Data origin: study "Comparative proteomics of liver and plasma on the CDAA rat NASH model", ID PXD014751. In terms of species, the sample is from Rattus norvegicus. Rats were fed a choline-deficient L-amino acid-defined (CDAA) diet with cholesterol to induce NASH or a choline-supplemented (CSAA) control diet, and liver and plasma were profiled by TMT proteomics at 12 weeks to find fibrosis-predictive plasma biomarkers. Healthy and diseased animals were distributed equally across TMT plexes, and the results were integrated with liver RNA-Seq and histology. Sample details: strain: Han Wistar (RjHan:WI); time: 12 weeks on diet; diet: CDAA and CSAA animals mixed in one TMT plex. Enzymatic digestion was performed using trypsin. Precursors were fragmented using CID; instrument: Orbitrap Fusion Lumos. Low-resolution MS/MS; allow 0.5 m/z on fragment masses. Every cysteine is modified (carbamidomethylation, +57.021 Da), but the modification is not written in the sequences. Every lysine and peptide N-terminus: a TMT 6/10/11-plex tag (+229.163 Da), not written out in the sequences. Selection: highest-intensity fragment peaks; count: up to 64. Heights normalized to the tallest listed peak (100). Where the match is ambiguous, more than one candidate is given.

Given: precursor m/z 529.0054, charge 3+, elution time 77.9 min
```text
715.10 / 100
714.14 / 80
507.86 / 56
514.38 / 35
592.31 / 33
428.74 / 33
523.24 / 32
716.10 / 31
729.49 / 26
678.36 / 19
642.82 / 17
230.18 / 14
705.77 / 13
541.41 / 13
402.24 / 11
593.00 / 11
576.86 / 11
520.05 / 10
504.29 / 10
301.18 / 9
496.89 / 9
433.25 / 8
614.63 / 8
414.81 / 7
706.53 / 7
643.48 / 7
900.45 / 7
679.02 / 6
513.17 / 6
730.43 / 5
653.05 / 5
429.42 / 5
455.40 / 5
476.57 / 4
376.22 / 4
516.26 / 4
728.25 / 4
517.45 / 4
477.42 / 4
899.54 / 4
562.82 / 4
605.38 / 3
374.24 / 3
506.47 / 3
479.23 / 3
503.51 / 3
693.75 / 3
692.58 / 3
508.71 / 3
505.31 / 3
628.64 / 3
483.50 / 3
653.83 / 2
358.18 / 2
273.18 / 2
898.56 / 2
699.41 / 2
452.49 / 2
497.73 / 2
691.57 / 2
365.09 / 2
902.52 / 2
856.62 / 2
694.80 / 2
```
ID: ATPKPQAGK
Conf.: 0.99
Modified residues: only the fixed ones | Chemical formula: C63[13C]12H128N15[15N]3O18 | Precursor mass error: -1.5 ppm | Bonds covered: 6 of 8 | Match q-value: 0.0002 | Protein's organism: Rattus norvegicus | Order not shown by the fragments: P3-K4, P5-Q6
Peak annotations: [(376.22, "y1"), (433.25, "y2"), (504.29, "y3"), (729.49, "y5"), (592.31, "y7(2+)"), (642.82, "y8(2+)"), (301.18, "b1"), (402.24, "b2"), (856.62, "b4"), (428.74, "b4(2+)"), (541.41, "b6(2+)"), (576.86, "b7(2+)"), (605.38, "b8(2+)"), (273.18, "a1"), (374.24, "a2"), (523.24, "prec-H2O(3+)"), (505.31, "y3 isotope"), (730.43, "y5 isotope")]